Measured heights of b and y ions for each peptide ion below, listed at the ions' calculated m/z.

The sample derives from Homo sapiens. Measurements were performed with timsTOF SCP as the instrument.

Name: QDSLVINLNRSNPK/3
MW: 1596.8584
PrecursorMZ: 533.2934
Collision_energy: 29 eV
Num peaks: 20
244.166 217 y_2
331.125 248 b_3
358.196 208 y_6²⁺
414.738 175 y_7²⁺
444.209 307 b_4
445.241 172 y_4
471.759 451 y_8²⁺
528.301 999 y_9²⁺
543.277 298 b_5
577.320 321 b_10²⁺
577.836 749 y_10²⁺
601.342 125 y_5
634.378 487 y_11²⁺
677.894 519 y_12²⁺
715.385 220 y_6
735.407 317 y_13²⁺
828.469 248 y_7
942.512 168 y_8
1055.596 90 y_9
1154.664 149 y_10

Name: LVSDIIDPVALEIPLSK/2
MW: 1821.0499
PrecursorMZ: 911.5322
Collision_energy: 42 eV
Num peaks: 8
444.282 999 y_4
528.303 762 b_5
557.366 543 y_5
641.387 526 b_6
756.414 263 b_7
870.529 605 y_8
1066.651 614 y_10
1181.678 350 y_11

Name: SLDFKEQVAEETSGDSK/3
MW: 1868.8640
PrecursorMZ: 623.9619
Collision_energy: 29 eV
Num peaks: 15
424.711 763 b_7²⁺
426.683 999 y_8²⁺
462.201 715 y_9²⁺
463.219 472 b_4
474.245 402 b_8²⁺
493.225 673 y_5
574.285 784 b_10²⁺
594.273 479 y_6
723.316 354 y_7
777.868 437 y_14²⁺
835.381 770 y_15²⁺
848.415 479 b_7
852.358 548 y_8
923.395 548 y_9
947.483 381 b_8

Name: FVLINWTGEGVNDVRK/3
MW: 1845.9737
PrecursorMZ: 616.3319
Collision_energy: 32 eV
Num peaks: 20
247.144 276 b_2
360.228 642 b_3
394.225 696 y_7²⁺
402.282 312 y_3
487.257 407 y_9²⁺
517.309 190 y_4
537.781 434 y_10²⁺
587.355 416 b_5
630.820 524 y_11²⁺
631.352 221 y_5
687.842 891 y_12²⁺
730.421 244 y_6
744.384 565 y_13²⁺
787.442 371 y_7
800.926 669 y_14²⁺
850.460 999 y_15²⁺
916.485 271 y_8
973.506 298 y_9
1074.554 176 y_10
1260.633 276 y_11

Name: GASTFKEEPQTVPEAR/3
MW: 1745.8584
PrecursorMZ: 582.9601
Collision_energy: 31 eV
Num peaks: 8
472.251 999 y_4
571.320 340 y_5
642.333 538 y_11²⁺
672.367 375 y_6
715.867 512 y_12²⁺
800.426 517 y_7
809.907 238 y_14²⁺
850.394 857 b_8